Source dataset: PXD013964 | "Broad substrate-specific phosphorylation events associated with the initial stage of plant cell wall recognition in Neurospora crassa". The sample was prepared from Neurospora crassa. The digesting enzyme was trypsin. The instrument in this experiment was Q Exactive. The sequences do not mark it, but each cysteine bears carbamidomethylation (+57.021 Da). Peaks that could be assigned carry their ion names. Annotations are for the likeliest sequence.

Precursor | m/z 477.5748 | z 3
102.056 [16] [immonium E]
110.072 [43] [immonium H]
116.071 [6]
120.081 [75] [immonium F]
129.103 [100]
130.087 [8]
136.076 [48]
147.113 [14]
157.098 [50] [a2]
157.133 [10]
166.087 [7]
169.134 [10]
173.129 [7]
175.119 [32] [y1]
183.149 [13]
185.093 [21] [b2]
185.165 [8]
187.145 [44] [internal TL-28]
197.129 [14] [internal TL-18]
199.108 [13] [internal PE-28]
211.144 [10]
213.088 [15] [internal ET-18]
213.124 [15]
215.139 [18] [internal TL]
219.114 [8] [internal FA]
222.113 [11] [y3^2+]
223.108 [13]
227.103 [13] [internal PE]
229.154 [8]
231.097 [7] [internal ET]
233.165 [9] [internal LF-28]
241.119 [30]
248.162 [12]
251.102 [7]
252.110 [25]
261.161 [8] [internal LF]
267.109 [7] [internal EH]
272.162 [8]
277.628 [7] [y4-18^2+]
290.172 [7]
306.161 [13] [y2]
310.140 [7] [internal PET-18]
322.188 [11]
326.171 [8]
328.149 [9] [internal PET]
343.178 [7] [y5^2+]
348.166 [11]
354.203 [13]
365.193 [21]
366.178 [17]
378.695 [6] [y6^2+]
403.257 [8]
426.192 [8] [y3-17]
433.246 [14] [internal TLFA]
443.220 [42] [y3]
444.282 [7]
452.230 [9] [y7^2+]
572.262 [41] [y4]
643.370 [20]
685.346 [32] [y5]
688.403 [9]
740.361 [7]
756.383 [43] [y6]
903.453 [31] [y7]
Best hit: SPETLFALEHMR 0.99
Modifications: none
Calculated mass: 1429.7024 Da
Error: +0.1 ppm
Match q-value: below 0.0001
Order not shown by the fragments: S1-P2, E3-L5